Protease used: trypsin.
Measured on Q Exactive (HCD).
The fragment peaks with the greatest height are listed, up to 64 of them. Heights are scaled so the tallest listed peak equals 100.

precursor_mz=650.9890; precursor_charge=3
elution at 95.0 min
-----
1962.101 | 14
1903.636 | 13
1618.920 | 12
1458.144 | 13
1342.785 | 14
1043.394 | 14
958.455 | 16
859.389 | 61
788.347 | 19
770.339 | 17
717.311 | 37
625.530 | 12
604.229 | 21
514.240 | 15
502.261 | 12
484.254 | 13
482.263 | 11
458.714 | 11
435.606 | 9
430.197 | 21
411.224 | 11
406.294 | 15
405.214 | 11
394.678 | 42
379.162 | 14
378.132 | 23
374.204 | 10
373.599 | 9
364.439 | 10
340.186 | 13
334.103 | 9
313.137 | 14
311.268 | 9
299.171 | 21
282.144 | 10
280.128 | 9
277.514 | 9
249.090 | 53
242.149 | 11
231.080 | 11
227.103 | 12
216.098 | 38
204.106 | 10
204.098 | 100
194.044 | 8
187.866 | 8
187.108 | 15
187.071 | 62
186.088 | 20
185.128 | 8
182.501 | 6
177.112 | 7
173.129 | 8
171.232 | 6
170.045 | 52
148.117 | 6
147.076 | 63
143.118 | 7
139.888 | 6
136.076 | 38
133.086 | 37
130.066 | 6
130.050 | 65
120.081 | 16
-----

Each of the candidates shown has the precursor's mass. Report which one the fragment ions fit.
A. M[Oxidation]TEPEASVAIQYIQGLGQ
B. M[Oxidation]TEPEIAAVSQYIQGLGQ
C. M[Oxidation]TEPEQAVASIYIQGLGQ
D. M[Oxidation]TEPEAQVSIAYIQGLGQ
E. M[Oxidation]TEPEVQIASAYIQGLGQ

B, namely M[Oxidation]TEPEIAAVSQYIQGLGQ. In terms of matched b and y ions, the counts are 7 for A, 11 for B, 7 for C, 7 for D and 7 for E.

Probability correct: 99%
Fragment assignments: 130.050 = y1-NH3 | 136.076 = immonium Y | 147.076 = y1 | 185.128 = internal IA | 186.088 = y2-H2O | 187.071 = y2-NH3 | 187.108 = internal VS | 204.098 = y2 | 216.098 = internal SQ | 227.103 = internal EP | 231.080 = b2-H2O | 242.149 = internal IQ | 249.090 = b2 | 299.171 = y3-H2O | 340.186 = internal PEI | 374.204 = y4 | 378.132 = b3 | 379.162 = internal SQY | 405.214 = internal QYI | 411.224 = internal PEIA | 482.263 = internal PEIAA | 502.261 = y5 | 604.229 = b5 | 717.311 = b6 | 770.339 = b7-H2O | 788.347 = b7 | 859.389 = b8 | 958.455 = b9